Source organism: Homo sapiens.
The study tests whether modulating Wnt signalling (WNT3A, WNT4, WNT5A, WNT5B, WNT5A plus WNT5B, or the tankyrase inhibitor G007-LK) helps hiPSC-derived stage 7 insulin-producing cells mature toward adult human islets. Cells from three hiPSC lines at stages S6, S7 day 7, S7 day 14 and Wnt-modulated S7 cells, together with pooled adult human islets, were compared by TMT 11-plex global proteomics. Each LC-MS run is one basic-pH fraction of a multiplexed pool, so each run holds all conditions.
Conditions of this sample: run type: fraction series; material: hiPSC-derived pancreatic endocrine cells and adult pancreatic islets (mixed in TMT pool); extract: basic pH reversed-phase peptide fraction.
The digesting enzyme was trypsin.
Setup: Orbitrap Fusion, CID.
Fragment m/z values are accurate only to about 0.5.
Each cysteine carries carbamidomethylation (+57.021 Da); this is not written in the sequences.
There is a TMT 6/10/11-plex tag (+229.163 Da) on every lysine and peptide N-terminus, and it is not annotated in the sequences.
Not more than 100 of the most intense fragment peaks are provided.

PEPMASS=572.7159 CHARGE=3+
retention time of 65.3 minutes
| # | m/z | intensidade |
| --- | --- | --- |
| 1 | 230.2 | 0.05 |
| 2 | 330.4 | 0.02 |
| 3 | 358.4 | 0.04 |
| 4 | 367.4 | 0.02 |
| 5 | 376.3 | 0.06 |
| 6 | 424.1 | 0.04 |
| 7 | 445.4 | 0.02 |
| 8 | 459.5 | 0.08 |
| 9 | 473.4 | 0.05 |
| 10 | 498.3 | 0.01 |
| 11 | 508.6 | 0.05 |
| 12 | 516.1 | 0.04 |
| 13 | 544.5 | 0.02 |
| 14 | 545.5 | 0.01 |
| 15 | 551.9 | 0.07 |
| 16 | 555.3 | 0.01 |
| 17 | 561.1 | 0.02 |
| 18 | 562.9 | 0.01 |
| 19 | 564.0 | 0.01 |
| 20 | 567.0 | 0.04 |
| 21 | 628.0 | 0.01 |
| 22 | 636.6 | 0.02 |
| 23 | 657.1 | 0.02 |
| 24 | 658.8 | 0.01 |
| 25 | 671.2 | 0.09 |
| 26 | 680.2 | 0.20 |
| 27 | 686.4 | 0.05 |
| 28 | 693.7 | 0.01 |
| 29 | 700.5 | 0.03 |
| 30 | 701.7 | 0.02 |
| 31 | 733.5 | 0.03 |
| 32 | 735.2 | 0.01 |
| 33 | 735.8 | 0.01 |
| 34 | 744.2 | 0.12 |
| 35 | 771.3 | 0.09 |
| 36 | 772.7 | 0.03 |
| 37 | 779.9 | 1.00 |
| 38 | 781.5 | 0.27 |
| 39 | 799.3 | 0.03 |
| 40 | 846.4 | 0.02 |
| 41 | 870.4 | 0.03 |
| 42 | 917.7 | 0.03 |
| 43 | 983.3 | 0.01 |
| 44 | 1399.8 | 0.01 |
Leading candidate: QSQLLALKK (confidence 99%)
Chemical formula: C70[13C]12H145N16[15N]3O19
Calculated mass: 1715.1278 Da
Error: -1.1 ppm
Backbone bonds with an ion: 7 of 8
From protein: CDK5 regulatory subunit-associated protein 3 (CDK5RAP3, Q96JB5)
Residues: 443-451
Species: Homo sapiens
Stretches of unproven order: Q3-L4
Labelled peaks:
a1 330.4
y1 376.3
y3++ 424.1
b2 445.4
y4++ 459.5
y5++ 516.1
prec-H2O+++ 567.0
y7++ 636.6
b8++ or y8-H2O++ 671.2
y8++ 680.2
b4 686.4
y2 733.5
b5-H2O 781.5
b5 799.3
b6 870.4
y4 917.7